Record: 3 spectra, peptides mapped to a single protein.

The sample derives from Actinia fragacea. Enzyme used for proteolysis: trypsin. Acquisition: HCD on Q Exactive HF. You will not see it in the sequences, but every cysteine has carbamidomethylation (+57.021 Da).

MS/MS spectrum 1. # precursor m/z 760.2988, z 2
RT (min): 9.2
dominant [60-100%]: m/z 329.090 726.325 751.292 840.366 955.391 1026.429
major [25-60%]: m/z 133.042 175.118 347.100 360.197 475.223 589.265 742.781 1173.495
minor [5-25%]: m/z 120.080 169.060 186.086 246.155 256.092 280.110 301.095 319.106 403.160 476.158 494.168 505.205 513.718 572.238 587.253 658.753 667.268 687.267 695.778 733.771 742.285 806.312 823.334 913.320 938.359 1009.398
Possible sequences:
1) EGCFADNHNDNAR, probability 99%
Assignments:
175.118,y1
246.155,y2
360.197,y3
475.223,y4
589.265,y5
726.325,y6
840.366,y7
955.391,y8
1026.429,y9
513.718,y9(2+)
1173.495,y10
587.253,y10(2+)
667.268,y11(2+)
695.778,y12(2+)
347.100,b3
494.168,b4
572.238,y5-NH3
823.334,y7-NH3
938.359,y8-NH3
1009.398,y9-NH3
505.205,y9-NH3(2+)
658.753,y11-NH3(2+)
687.267,y12-NH3(2+)
169.060,b2-H2O
329.090,b3-H2O
476.158,b4-H2O
913.320,b8-H2O
319.106,a3
751.292,precursor-H2O(2+)
186.086,NA internal
120.080,immonium F
133.042,immonium C(cam)

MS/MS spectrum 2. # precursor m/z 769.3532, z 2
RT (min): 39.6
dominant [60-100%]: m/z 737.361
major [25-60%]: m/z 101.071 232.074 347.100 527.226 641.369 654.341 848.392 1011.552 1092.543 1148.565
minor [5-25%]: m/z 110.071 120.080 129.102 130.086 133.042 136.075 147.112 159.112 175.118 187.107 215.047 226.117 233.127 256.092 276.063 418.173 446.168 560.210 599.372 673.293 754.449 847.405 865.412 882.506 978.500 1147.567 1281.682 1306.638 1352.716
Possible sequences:
1) ACDVNIQPIGCYK, probability 90%
Assignments:
147.112,y1
527.226,y4
737.361,y6
865.412,y7
978.500,y8
1092.543,y9
1306.638,y11
232.074,b2
347.100,b3
446.168,b4
560.210,b5
673.293,b6
129.102,y1-H2O
130.086,y1-NH3
848.392,y7-NH3
418.173,a4
226.117,QP internal
276.063,CD internal
101.071,immonium Q
133.042,immonium C(cam)
136.075,immonium Y

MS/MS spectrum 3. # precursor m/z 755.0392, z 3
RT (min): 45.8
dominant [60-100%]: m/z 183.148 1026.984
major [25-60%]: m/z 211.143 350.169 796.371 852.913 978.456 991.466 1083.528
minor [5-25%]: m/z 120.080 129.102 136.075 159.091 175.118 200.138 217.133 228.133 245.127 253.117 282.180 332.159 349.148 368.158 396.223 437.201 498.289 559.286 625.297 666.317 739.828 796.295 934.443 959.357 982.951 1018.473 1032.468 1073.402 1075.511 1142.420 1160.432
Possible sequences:
1) PLANYLLNDRDPTNPSYSGR, probability 99%
Assignments:
175.118,y1
666.317,y6
978.456,y9
625.297,y11(2+)
739.828,y13(2+)
796.371,y14(2+)
852.913,y15(2+)
934.443,y16(2+)
991.466,y17(2+)
1026.984,y18(2+)
1083.528,y19(2+)
211.143,b2
282.180,b3
396.223,b4
559.286,b5
982.951,y17-NH3(2+)
1018.473,y18-NH3(2+)
183.148,a2
200.138,LN-CO internal
228.133,LN internal
349.148,ANY internal
136.075,immonium Y

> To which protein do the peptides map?
Uncharacterized protein LOC116288607 (LOC116288607, A0A6P8HF99, Actinia tenebrosa).

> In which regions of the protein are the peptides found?
EGCFADNHNDNAR (166-178), PLANYLLNDRDPTNPSYSGR (179-198), ACDVNIQPIGCYK (284-296).

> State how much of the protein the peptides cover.
46 of its 431 residues (11%).